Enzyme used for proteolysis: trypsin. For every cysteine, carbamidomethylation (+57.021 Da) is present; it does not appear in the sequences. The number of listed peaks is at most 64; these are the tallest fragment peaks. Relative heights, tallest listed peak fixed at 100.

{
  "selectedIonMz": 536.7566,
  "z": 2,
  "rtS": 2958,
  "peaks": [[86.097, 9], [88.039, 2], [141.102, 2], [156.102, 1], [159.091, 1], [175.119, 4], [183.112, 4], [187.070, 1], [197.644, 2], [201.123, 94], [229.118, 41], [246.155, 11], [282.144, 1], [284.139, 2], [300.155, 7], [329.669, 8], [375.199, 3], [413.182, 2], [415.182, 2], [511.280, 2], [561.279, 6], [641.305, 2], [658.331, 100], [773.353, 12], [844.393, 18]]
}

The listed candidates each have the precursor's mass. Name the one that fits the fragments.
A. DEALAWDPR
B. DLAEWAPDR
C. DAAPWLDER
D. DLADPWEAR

Best fit: D

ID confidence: 0.99
Peak assignments:
86.10,imm. L/I
88.04,a1
159.09,imm. W
175.12,y1
187.07,int(AD)
201.12,a2
229.12,b2
246.16,y2
282.14,b3-H2O
284.14,int(PW)
300.16,b3
329.67,y5++
375.20,y3
413.18,int(PWE)
415.18,b4
561.28,y4
641.31,y5-NH3
658.33,y5
773.35,y6
844.39,y7